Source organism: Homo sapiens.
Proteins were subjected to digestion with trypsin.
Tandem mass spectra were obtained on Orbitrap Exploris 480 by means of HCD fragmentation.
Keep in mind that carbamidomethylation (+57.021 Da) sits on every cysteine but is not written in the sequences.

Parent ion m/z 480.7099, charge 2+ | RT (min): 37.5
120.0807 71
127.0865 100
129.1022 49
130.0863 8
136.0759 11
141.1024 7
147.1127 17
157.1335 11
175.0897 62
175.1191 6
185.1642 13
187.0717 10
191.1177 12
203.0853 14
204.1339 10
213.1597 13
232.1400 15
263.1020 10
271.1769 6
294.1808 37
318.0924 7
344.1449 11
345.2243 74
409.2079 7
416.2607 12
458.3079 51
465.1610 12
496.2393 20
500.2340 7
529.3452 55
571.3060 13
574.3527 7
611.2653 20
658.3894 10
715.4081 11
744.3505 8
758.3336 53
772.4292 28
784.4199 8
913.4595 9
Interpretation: AMFDSDFK
Conf.: 0.99
Theoretical neutral mass: 959.4059 Da | Precursor mass error: -0.6 ppm | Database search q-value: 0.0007 | Taxon: Homo sapiens
Peak identities: 120.0807 immonium F; 129.1022 y1-H2O; 130.0863 y1-NH3; 147.1127 y1; 175.0897 a2; 203.0853 b2; 294.1808 y2; 318.0924 int. DSD; 409.2079 y3; 465.1610 int. FDSD; 496.2393 y4; 611.2653 y5; 758.3336 y6